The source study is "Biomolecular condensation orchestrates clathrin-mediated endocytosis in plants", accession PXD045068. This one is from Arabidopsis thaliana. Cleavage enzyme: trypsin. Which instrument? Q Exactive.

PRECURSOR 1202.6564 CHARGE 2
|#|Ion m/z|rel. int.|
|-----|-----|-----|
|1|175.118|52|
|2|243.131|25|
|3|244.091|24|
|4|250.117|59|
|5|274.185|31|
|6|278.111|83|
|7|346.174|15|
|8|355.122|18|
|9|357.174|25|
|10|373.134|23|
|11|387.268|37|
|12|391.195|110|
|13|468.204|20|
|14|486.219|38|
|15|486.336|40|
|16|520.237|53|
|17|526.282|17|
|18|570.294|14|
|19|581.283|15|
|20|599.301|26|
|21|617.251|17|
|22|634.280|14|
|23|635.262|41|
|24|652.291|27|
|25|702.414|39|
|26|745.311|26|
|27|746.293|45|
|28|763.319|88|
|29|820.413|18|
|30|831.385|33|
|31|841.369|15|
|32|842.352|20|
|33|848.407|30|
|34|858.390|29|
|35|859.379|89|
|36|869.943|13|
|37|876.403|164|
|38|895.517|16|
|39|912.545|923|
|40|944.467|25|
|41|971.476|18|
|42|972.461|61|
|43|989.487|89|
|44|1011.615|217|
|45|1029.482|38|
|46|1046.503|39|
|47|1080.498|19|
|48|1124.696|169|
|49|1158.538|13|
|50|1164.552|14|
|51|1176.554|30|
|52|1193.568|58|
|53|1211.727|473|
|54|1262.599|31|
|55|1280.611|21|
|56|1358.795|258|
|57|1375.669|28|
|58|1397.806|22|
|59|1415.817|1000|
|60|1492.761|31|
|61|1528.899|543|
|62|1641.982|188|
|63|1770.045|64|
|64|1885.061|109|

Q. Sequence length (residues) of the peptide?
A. 21 residues long.

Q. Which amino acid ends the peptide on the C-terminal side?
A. Arginine, symbol R.

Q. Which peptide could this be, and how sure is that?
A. NYLEDQLLGFSLVPLSEVIVR
Est. probability: 99%

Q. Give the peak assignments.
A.
175.118: y1
243.131: int(LE)
244.091: int(DQ)
250.117: a2
274.185: y2
278.111: b2
355.122: int(EDQ-18)
357.174: int(DQL)
373.134: int(EDQ)
387.268: y3
391.195: b3
486.219: int(LEDQ)
486.336: y4
520.237: b4
526.282: int(PLSEV)
617.251: b5-18
635.262: b5
702.414: y6
745.311: b6-18
746.293: b6-17
763.319: b6
848.407: a7
858.390: b7-18
859.379: b7-17
876.403: b7
895.517: y8-17
912.545: y8
971.476: b8-18
972.461: b8-17
989.487: b8
1011.615: y9
1029.482: b9-17
1046.503: b9
1124.696: y10
1176.554: b10-17
1193.568: b10
1211.727: y11
1262.599: b11-18
1280.611: b11
1358.795: y12
1375.669: b12-18
1397.806: y13-18
1415.817: y13
1492.761: b13
1528.899: y14
1641.982: y15
1770.045: y16
1885.061: y17

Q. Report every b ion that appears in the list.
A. b2, b3, b4, b5, b6, b7, b8, b9, b10, b11 and b13.

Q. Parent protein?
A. Uncharacterized protein F17J6.9 (F17J6.9, Q9C6Q0), residues 404 to 424; it is shared, with other genes numbering 5.

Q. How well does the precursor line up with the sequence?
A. The calculated m/z comes out at 1202.6598, for an error of -2.8 ppm.

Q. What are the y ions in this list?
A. y1, y2, y3, y4, y6, y8, y9, y10, y11, y12, y13, y14, y15, y16 and y17.